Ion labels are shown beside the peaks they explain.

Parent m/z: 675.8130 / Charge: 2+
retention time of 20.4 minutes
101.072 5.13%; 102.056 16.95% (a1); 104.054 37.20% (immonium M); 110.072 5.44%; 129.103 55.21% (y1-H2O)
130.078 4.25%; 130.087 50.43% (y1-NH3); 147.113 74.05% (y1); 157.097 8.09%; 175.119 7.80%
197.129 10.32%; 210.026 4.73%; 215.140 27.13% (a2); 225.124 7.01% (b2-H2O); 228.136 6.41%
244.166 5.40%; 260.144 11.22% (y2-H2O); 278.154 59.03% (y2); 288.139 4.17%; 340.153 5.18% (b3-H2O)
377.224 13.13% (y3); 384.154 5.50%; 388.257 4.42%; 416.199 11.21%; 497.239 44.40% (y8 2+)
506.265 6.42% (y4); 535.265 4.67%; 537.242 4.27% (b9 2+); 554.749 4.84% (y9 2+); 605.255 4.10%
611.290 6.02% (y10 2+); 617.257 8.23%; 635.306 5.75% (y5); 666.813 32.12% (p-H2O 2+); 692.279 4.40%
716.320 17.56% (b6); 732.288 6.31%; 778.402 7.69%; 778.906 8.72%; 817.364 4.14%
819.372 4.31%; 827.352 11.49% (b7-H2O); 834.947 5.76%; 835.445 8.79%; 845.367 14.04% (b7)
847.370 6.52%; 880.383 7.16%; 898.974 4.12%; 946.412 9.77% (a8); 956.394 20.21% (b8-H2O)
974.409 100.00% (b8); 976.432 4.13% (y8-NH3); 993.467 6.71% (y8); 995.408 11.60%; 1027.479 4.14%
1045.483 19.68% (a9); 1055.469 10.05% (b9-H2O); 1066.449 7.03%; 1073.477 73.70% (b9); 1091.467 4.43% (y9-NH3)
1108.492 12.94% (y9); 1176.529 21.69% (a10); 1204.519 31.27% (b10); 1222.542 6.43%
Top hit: EIDSRDEEVMK
Estimated probability: 0.99
Molecular formula: C54H91N15O23S; Error: -1.4 ppm; Intensity explained: 81%; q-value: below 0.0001; Source protein: Large ribosomal subunit protein uL29m (FUG_LOCUS356142, A0A2H3FLD6); Residues: 158-168; Species: Gibberella zeae; Measured neutral mass: 1349.611 Da

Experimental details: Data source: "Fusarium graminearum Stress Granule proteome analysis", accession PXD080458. The sample analysed here came from Fusarium graminearum. Experimental condition: extract: stress granule-enriched fraction. The proteins were cleaved with trypsin. The instrument in this experiment was Q Exactive.